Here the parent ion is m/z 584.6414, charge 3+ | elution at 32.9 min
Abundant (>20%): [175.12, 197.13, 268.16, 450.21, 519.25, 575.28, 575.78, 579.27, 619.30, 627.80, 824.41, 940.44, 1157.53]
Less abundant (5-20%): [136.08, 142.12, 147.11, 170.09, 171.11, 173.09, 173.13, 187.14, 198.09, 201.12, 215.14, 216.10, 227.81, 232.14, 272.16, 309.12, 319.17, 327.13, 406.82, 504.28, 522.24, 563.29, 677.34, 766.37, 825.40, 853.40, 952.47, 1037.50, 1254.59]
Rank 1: ITAVLPPQQTHFEDR, probability 0.90
Elemental formula: C78H122N22O24
Intensity explained: 39%
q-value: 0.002
Organism: Saccharomyces cerevisiae
Order not shown by the fragments: I1-T2, A3-L5, P7-D14
Explained peaks:
- 175.12: y(1)
- 1157.53: y(9)
- 579.27: y(9)^2
- 1254.59: y(10)
- 627.80: y(10)^2
- 215.14: b(2)
- 522.24: y(8)-NH3^2
- 197.13: b(2)-H2O
- 268.16: b(3)-H2O
- 187.14: a(2)
- 272.16: internal TAV

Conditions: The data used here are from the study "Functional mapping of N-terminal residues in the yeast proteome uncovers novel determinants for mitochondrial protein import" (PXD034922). Sampled organism(s): Saccharomyces cerevisiae. The study tests whether N-terminal acetyltransferases NatA, NatB and NatC bind translating ribosomes that make specific sets of proteins, especially mitochondrial precursors for NatC. Protein A-tagged catalytic subunits (Ard1p, Nat3p, Mak3p) were immunoprecipitated by selective translating ribosome affinity purification, with an untagged strain as control. Co-purified proteins were identified by label-free LC-MS/MS in two independent experiments. The sample: strain: BY4741; material: cells; genotype: ARD1-protein A tagged; treatment: bait Ard1p (NatA); extract: IgG affinity purification of translating ribosomes (sel-TRAP). Peptides were generated by digestion with trypsin. Data were collected with HCD fragmentation on Q Exactive.